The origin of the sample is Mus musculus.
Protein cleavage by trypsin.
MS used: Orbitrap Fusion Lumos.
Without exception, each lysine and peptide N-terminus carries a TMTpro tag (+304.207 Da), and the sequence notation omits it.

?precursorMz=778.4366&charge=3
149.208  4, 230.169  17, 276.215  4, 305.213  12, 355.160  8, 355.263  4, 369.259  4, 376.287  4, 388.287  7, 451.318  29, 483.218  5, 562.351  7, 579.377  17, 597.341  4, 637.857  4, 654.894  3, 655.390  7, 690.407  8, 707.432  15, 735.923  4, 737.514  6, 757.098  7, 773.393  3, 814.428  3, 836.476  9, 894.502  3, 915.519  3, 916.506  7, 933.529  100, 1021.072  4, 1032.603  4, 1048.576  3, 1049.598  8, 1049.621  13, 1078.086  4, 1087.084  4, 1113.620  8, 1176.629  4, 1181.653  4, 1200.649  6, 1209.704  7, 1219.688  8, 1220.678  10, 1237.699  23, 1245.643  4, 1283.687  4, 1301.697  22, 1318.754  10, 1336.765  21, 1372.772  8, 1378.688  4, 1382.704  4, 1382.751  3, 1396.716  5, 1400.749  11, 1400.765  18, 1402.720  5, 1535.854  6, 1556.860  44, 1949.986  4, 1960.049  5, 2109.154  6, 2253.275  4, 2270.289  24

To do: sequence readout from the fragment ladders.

Taking the precursor at m/z 778.4366 with its charge of 3+, we get a neutral mass of 2332.288 Da.

Here is the y series, read from the C-terminus and starting from water plus a proton (19.018):
y1 451.318: +432.300 = K(+304.21)
y2 579.377: +128.059 = Q
y3 707.432: +128.055 = Q
y4 836.476: +129.044 = E
y5 933.529: +97.053 = P
y6 1032.603: +99.074 = V
y8 1220.678: +188.075 = perhaps G + M, or S + T (order unknown)
Remainder from the last y ion to MH+: 1112.62 = unidentified residues

b series read N-terminus first; origin at a proton (1.007):
b1 737.514: +736.507 = K(+304.21) with the terminal +304.21
b? 1113.620: +376.106 = unidentified residues
b? 1200.649: +87.029 = S
b? 1301.697: +101.048 = T
b? 1400.765: +99.068 = V

The steps fix K{376.106}STVPEQQK, where a mass stands for residues that they leave open.

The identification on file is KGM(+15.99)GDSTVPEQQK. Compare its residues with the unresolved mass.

Gap 376.106 -> GM(+15.99)GD (376.105)
The peptide's calculated mass is 2332.288 Da.

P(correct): 99%
Peak annotations: 933.529 (y5) | 451.318 (y1) | 1237.699 (b7-64) | 1301.697 (b7) | 1336.765 (b8-64) | 1400.765 (b8) | 579.377 (y2) | 707.432 (y3) | 1049.621 (b5-64) | 305.213 (whole tag) | 1220.678 (y8) | 836.476 (y4) | 1113.620 (b5) | 690.407 (y3-17) | 355.160 (int(PEQ)) | 1372.772 (a8) | 757.098 (p-64^3+) | 916.506 (y5-17) | 562.351 (y2-17) | 737.514 (b1) | 1200.649 (b6) | 483.218 (int(PEQQ)) | 1032.603 (y6) | 369.259 (b1^2+) | 1283.687 (b7-18) | 1382.751 (b8-18) | 915.519 (y5-18)